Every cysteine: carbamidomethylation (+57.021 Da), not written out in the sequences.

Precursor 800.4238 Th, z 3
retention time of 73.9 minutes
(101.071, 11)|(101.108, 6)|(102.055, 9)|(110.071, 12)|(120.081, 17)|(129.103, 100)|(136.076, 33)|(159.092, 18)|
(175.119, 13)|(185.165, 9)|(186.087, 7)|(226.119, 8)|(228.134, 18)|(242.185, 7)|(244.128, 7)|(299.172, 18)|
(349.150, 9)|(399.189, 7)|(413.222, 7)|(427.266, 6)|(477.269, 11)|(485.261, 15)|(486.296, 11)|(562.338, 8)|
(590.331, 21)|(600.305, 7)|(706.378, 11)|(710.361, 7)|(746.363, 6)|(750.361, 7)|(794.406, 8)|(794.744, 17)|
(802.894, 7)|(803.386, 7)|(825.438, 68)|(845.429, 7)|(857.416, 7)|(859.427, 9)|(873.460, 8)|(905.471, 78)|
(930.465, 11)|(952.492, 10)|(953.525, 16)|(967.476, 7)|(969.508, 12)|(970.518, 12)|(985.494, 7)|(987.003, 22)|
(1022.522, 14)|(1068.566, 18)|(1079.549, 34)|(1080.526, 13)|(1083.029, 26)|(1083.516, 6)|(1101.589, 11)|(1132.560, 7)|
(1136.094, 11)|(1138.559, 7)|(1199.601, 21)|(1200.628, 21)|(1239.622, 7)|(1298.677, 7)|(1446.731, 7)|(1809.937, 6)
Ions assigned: y16^2 905.471, y7 825.438, y19^2 1079.549, Y immonium 136.076, y17^2 987.003, y10 1199.601, b5 590.331, y9 1068.566, int INA 299.172, int IN 228.134, W immonium 159.092, prec-NH3^3 794.744, y8 953.525, y18^2 1022.522, y1 175.119, b18^2 970.518, b10 1101.589, y20^2 1136.094, y12^2 706.378, y8^2 477.269, int NAY 349.150, prec-H2O^3 794.406, a5 562.338, y7^2 413.222, b2 242.185, y10^2 600.305, b13 1446.731, int NA 186.087, y11 1298.677, int PSVD 399.189, int DK 244.128, b4 427.266, a1 101.108, y16 1809.937
Peptide candidates:
1. KINAYPSVDLVMDKPNGPVWR: confident, 99%
PTMs: none; Formula: C109H171N29O30S; Monoisotopic mass: 2398.2467 Da; Matched intensity: 59%; Bonds covered: 13 of 20; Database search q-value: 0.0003; Cleavage: one end was not made by the enzyme; Order not fixed by the main ion series: P6-D9, P15-P18, V19-W20

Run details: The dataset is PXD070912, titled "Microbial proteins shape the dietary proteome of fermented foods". Sample conditions: material: tempeh; extract: SDS lysate, S-Trap tryptic peptides. Peptides were generated by digestion with trypsin. Spectra from Orbitrap Exploris 480, fragmentation method HCD.